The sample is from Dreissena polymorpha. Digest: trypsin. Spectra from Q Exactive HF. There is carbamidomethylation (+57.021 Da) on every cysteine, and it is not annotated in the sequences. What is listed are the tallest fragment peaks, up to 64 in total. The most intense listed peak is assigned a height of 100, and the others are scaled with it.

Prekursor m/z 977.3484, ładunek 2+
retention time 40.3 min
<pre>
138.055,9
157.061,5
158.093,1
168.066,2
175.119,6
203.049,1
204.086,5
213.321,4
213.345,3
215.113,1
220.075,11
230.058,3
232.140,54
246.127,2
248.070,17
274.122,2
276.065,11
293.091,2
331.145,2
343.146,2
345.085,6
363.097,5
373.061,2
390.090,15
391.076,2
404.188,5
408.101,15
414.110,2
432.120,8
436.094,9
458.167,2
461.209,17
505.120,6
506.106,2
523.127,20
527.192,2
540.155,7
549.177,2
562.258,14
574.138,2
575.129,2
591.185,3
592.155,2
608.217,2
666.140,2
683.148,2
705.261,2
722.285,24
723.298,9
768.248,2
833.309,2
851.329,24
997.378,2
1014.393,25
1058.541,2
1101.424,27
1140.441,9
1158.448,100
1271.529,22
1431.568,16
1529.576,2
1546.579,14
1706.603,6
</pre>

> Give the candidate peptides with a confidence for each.
CSCDCLGSYECTGGDGR
Conf.: 99%
Alternative assignments: -

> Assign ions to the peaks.
1158.448 is y11 | 232.140 is y2 | 1101.424 is y10 | 1014.393 is y9 | 722.285 is y7 | 851.329 is y8 | 1271.529 is y12 | 523.127 is b4 | 461.209 is y5 | 248.070 is b2 | 1431.568 is y13 | 390.090 is b3-18 | 408.101 is b3 | 562.258 is y6 | 1546.579 is y14 | 276.065 is int(CD) | 220.075 is a2 | 436.094 is int(CDC) | 1140.441 is y11-18 | 345.085 is int(SCD-18) | 505.120 is b4-18 | 175.119 is y1 | 1706.603 is y15 | 363.097 is int(SCD) | 404.188 is y4 | 230.058 is b2-18 | 705.261 is y7-17 | 246.127 is int(CL-28) | 274.122 is int(CL) | 1529.576 is y14-17 | 549.177 is int(CDCL) | 331.145 is int(CLG) | 215.113 is y2-17 | 158.093 is y1-17

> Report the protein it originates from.
Uncharacterized protein (DPMN_031324, A0A9D4RH80), residues 1872 to 1888.

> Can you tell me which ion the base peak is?
m/z 1158.448 is identified as y11, representing the last 11 residues (GSYECTGGDGR), charge 1+.

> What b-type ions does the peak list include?
b2, b3 and b4.